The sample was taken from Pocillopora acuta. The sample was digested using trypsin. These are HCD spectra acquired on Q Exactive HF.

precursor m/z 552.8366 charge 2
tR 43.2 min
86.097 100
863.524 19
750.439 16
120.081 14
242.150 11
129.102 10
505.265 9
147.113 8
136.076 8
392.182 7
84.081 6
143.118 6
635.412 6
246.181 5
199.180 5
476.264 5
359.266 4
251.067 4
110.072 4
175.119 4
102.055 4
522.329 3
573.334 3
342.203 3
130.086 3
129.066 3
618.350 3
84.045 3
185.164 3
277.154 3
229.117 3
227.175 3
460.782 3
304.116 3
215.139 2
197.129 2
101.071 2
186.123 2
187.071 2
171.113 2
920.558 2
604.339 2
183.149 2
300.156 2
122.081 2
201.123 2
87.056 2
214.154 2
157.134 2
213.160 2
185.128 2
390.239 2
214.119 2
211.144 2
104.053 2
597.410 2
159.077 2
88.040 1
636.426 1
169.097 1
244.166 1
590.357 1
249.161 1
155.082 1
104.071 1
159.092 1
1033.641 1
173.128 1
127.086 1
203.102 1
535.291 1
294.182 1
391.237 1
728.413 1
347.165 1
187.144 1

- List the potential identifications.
  AGILDLYLVK (near certain, 99%)

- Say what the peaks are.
  86.097	imm(L/I)
863.524	y7
750.439	y6
242.150	b3
129.102	y1-H2O
505.265	internal LDLY
147.113	y1
136.076	imm(Y)
392.182	internal DLY
84.081	imm(K-NH3)
143.118	internal GI-CO
635.412	y5
246.181	y2
199.180	internal IL-CO
359.266	y3
522.329	y4
342.203	internal ILD
130.086	y1-NH3
129.066	b2
185.164	internal LV-CO
277.154	internal LY
229.117	internal LD
227.175	internal IL
101.071	a2
171.113	internal GI
201.123	internal LD-CO
214.154	a3
213.160	internal LV
390.239	internal LYL
88.040	imm(D)
249.161	internal LY-CO

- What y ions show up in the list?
  y1, y2, y3, y4, y5, y6 and y7.

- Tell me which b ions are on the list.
  b2 and b3.

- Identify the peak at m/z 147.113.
  At m/z 147.113 the ion is y1, which denotes the last residue (K), charge 1+.